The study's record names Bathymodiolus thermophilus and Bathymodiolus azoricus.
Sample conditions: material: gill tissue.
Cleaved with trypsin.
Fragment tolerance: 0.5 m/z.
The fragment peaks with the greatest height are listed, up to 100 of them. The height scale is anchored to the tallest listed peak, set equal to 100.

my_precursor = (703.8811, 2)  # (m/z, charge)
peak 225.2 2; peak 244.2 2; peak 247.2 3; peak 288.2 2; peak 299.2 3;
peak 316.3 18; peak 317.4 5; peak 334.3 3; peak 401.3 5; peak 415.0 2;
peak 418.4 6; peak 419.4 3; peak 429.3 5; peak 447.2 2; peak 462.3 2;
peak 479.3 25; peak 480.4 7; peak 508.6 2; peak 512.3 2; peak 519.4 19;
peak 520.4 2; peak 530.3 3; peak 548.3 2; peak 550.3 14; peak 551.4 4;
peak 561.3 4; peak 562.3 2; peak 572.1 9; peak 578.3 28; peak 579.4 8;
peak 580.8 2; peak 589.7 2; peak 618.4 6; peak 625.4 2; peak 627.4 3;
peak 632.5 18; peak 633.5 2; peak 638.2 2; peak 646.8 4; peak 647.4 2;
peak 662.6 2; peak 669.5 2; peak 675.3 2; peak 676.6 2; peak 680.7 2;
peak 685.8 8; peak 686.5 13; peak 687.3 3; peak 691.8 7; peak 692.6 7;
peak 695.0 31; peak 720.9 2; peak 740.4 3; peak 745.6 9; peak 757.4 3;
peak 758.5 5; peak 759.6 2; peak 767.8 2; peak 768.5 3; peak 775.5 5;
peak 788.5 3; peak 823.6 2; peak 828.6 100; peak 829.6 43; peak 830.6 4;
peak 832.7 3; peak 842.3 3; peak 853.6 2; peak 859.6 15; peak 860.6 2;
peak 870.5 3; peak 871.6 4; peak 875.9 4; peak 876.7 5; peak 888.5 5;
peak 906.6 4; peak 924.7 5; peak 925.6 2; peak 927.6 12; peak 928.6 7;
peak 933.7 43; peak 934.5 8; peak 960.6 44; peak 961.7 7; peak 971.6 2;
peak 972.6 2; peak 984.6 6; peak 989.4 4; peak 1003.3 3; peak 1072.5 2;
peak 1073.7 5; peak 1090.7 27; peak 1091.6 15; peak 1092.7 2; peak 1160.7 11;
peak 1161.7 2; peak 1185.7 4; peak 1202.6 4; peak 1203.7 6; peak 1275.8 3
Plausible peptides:
* MDSITNLITTLGK: firm, 99%
PTMs: none | Elemental formula: C60H107N15O21S | Calculated monoisotopic mass: 1405.7487 Da | Precursor mass error: -0.7 ppm | Share of listed intensity explained: 39% | Bond coverage: 11 of 12 | Precursor neutral mass: 1405.748 Da | Order not shown by the fragments: G12-K13
Marked peaks:
  247.2 b2
  299.2 y3-H2O
  316.3 b3-H2O
  334.3 b3
  401.3 y4-NH3
  418.4 y4
  429.3 b4-H2O
  447.2 b4
  519.4 y5
  520.4 y5 13C
  530.3 b5-H2O
  548.3 b5
  572.1 y11-H2O²⁺
  632.5 y6
  633.5 y6 13C
  695.0 prec-H2O²⁺
  745.6 y7
  757.4 b7-H2O
  758.5 b7-NH3
  759.6 b7-NH3 13C
  775.5 b7
  859.6 y8
  870.5 b8-H2O
  871.6 b8-NH3
  888.5 b8
  960.6 y9
  971.6 b9-H2O
  1073.7 y10
  1090.7 b10
  1091.6 b10 13C
  1160.7 y11
  1161.7 y11 13C
  1185.7 b11-H2O
  1203.7 b11
  1275.8 y12